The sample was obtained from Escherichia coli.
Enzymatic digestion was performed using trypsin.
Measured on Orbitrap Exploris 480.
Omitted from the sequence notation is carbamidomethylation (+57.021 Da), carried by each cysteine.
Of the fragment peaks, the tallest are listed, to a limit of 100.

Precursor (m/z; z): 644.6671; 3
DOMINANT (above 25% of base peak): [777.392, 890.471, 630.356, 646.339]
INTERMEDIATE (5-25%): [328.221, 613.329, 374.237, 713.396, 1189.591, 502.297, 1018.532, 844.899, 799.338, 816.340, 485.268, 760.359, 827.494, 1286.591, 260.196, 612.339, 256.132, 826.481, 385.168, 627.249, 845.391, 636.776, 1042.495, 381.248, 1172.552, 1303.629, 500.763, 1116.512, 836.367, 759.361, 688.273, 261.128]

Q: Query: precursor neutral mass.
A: The value is 1930.979 Da, the product of (m/z − 1.00728) and 3.

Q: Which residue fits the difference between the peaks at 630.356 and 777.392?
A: The difference is 147.036, which corresponds to methionine (M) with oxidation, residue mass 147.035.

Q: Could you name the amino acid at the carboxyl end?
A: Lysine (K).

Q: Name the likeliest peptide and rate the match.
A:
* LITATENGNQLM[Oxidation]QQNIK, 0.99

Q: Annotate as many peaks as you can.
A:
y2 260.196
b3 328.221
y3 374.237
b4-H2O 381.248
y4-NH3 485.268
y4 502.297
y5-NH3 613.329
y5 630.356
y6-CH4SO 713.396
y6-NH3 760.359
y6 777.392
y15-NH3(2+) 844.899
y7 890.471
y8 1018.532
y10-NH3 1172.552
y10 1189.591
y11-NH3 1286.591
y11 1303.629

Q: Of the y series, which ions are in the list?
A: y2, y3, y4, y5, y6, y7, y8, y10 and y11.

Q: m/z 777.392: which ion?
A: The ion y6 accounts for m/z 777.392: the last 6 residues (MQQNIK), charge 1+.

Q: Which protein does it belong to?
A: Mechanosensitive channel MscK (mscK, P77338), residues 301 to 317.